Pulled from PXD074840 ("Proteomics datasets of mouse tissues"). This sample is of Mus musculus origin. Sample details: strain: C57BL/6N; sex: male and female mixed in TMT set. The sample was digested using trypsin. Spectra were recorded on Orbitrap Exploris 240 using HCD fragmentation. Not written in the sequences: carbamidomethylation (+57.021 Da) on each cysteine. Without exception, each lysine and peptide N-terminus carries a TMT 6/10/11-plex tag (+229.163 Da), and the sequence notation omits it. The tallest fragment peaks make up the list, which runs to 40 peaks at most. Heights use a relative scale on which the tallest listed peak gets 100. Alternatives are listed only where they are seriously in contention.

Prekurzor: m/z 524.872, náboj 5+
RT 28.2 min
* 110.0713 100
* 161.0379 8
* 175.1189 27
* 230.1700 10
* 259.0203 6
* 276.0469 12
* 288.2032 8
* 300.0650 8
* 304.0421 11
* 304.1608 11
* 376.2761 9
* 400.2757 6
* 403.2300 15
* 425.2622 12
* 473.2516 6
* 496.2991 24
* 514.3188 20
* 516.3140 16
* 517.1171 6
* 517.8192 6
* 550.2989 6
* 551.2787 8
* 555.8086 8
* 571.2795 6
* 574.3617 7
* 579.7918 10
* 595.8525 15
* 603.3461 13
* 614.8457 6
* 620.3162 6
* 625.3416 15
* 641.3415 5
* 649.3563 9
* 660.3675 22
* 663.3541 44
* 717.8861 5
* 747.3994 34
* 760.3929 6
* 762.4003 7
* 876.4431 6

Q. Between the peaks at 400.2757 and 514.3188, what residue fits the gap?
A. The observed gap, 114.0431, agrees with the residue mass of asparagine (N), 114.0429.

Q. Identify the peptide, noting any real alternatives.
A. IGNPLDRDTNHGPQNHEAHLR [confident]

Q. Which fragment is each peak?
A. [(110.0713, "imm H"), (663.3541, "b10 2+"), (175.1189, "y1"), (496.2991, "y4"), (514.3188, "b3"), (625.3416, "y5"), (425.2622, "y3"), (579.7918, "y10 2+"), (230.1700, "intact tag"), (555.8086, "b8 2+"), (551.2787, "y9 2+"), (288.2032, "y2"), (762.4003, "y6"), (620.3162, "b15 3+"), (571.2795, "y10-NH3 2+"), (400.2757, "b2"), (760.3929, "b12 2+"), (876.4431, "y7")]

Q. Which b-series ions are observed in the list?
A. b2, b3, b8, b10, b12 and b15.